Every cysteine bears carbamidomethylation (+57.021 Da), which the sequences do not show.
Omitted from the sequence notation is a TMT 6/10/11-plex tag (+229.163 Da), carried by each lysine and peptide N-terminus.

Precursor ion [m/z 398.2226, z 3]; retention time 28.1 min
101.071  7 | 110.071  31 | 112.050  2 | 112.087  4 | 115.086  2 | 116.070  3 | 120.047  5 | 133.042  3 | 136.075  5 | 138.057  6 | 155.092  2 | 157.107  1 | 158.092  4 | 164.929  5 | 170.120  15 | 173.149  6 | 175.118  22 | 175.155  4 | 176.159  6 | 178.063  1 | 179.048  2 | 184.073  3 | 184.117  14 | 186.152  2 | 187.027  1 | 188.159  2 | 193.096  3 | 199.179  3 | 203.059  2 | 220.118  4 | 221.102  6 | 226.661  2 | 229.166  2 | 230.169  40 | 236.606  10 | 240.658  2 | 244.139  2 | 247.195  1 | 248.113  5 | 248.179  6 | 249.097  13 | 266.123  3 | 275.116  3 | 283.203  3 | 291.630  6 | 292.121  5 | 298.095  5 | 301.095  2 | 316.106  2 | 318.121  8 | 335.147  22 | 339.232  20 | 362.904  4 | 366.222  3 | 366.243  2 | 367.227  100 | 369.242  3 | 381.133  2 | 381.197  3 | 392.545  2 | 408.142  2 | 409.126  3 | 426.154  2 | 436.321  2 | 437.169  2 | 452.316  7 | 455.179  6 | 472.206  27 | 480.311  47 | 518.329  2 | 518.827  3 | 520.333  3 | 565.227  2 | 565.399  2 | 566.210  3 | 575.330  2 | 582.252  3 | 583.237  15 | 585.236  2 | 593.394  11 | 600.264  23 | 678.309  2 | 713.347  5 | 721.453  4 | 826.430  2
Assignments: y(1) (175.118) | y(2) (335.147) | y(3) (472.206) | y(3)²⁺ (236.606) | y(4) (600.264) | y(5) (713.347) | y(6) (826.430) | b(1) (367.227) | b(1)²⁺ (184.117) | b(2) (480.311) | b(2)²⁺ (240.658) | b(3) (593.394) | b(4) (721.453) | y(1)-H2O (157.107) | y(1)-NH3 (158.092) | y(2)-NH3 (318.121) | y(3)-NH3 (455.179) | y(4)-H2O (582.252) | y(4)-NH3 (583.237) | y(4)-NH3²⁺ (292.121) | a(1) (339.232) | a(2) (452.316) | a(3) (565.399) | p-NH3³⁺ (392.545) | int QH (266.123) | int HC (298.095) | int QHC (426.154) | immonium Q (101.071) | immonium H (110.071) | immonium R-NH3 (112.087) | immonium C(cam) (133.042) | cleaved tag (230.169)
Interpretation: HLLQHCR
Reliability: 99%
Elemental formula: C48[13C]4H86N17[15N]O12S
Precursor mass error: -3.2 ppm
Explained intensity: 72%
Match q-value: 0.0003
Taxon: Mus musculus

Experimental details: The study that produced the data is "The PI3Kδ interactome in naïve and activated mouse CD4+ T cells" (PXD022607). The analysed material came from Mus musculus. Sample conditions: material: CD4+ T cell blasts; extract: streptavidin affinity purification; mixed: p110δ-AviTag vs control pull-down, unstimulated vs TCR-stimulated. Peptides were generated by digestion with trypsin. Which instrument and fragmentation? Q Exactive Plus and HCD.